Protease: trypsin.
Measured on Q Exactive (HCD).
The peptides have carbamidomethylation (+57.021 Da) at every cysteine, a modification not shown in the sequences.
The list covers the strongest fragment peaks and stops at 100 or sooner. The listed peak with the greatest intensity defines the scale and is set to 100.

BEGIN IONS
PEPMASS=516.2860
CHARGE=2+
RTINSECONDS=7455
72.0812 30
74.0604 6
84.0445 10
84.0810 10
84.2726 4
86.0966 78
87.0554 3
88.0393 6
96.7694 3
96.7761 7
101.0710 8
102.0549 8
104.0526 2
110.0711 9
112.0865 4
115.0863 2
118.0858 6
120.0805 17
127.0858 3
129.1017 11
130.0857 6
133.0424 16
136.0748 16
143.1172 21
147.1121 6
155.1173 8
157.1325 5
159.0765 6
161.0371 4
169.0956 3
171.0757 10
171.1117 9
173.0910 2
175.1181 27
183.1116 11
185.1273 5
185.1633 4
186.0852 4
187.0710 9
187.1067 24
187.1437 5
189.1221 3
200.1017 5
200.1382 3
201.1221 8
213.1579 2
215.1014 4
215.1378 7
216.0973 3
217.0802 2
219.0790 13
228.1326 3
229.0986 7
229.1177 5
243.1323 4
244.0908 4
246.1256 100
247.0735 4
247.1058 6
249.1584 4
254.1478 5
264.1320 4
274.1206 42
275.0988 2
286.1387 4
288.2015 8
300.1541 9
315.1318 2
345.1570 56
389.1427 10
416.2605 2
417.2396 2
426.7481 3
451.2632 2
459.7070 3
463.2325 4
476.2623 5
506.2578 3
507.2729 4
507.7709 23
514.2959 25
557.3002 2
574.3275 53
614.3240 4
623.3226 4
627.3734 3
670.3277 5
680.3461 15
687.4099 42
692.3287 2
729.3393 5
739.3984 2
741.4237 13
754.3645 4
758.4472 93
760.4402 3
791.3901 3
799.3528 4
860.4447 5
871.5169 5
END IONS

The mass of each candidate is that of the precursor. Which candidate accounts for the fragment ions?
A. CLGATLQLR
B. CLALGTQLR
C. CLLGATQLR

Candidate B: CLALGTQLR.

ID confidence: 0.99
What each peak is: 74.06 T immonium | 84.04 Q-NH3 immonium | 86.10 L/I immonium | 101.07 Q immonium | 112.09 R-NH3 immonium | 133.04 a1 | 143.12 internal LG-CO | 157.13 internal LA-CO | 159.08 internal GT | 171.11 internal LG | 175.12 y1 | 185.13 internal LA | 246.13 a2 | 274.12 b2 | 288.20 y2 | 345.16 b3 | 416.26 y3 | 507.77 prec-NH3++ | 557.30 y5-NH3 | 574.33 y5 | 687.41 y6 | 741.42 y7-NH3 | 758.45 y7